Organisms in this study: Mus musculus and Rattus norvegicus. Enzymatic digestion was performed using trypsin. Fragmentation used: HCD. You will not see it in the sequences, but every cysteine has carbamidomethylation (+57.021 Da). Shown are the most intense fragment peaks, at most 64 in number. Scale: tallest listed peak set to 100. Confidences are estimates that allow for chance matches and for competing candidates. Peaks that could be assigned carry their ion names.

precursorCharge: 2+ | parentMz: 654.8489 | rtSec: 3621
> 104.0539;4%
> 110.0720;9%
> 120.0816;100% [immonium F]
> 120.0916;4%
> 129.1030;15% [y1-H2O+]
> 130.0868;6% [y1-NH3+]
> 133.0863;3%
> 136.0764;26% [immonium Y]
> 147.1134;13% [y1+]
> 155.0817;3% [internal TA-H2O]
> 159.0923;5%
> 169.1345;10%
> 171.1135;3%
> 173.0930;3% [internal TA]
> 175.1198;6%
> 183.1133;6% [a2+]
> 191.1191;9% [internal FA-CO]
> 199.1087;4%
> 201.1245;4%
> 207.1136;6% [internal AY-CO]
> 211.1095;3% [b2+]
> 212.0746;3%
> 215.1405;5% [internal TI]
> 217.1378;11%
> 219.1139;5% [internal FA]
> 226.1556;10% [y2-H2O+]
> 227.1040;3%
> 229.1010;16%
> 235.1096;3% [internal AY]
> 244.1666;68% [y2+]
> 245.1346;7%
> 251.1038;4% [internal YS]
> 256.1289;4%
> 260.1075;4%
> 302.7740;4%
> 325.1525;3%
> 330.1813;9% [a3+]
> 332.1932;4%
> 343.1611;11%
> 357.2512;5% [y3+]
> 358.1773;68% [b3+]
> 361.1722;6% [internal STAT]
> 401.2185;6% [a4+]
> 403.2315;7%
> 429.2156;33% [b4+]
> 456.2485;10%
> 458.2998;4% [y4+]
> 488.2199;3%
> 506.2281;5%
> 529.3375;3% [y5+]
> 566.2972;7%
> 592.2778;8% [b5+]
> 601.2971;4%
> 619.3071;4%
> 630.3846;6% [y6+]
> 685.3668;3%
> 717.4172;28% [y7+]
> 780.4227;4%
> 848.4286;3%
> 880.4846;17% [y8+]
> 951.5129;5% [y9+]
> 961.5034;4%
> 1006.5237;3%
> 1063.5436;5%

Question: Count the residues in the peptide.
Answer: Its length is 12 residues.

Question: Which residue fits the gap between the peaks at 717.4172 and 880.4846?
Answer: Gap 163.0674: tyrosine (Y), residue mass 163.0633.

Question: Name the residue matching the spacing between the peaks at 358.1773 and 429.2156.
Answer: The gap is 71.0383, which matches alanine (A), residue mass 71.0371.

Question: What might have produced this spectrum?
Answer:
1) [Gln->pyro-Glu]-QVFAYSTATIPK (confidence 99%)

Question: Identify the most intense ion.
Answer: Peak m/z 120.0816 -> immonium F: the immonium ion of phenylalanine.

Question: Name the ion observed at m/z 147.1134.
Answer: The annotation at m/z 147.1134 is y1+, which stands for the last residue (K), charge 1+.